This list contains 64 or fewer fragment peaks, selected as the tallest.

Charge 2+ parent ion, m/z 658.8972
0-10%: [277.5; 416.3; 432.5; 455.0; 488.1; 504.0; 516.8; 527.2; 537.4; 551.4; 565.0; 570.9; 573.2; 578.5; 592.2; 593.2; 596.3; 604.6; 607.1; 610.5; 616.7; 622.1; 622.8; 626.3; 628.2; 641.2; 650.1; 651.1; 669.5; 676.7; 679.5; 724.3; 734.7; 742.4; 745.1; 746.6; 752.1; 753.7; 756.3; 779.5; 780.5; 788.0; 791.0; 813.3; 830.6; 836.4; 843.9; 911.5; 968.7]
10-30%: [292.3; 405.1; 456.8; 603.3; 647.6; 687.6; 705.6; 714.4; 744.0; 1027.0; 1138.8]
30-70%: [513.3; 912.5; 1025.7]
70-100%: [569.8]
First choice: (+229.16)-YPIPLVIIC(+57.02)
How sure: 99%
Close rivals: none
Monoisotopic mass: 1315.7777 Da
Precursor mass error: +1.7 ppm
Matched intensity: 29%
Cleavages seen: 4 of 8
Protein match: Mitochondrial Rho GTPase 1 (PAPYR_2826, A0ABQ8UR30)
Taxon: Paratrimastix pyriformis
Observed mass: 1315.780 Da
Cleavage: one end was not made by the enzyme
Ions assigned:
  292.3 y2
  405.1 y3
  603.3 b3
  650.1 prec-18^2+
  714.4 y6
  912.5 b6
  1025.7 b7
  1138.8 b8

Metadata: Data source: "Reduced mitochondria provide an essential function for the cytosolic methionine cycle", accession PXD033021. The biological material was derived from Paratrimastix pyriformis. Recorded for this sample: material: cells; tmt channels: differential centrifugation subcellular fractions (LOPIT). For digestion, trypsin was used. The fragmentation method was CID, and the measurements were made on Orbitrap Fusion. Expect fragment mass errors of up to 0.5 m/z.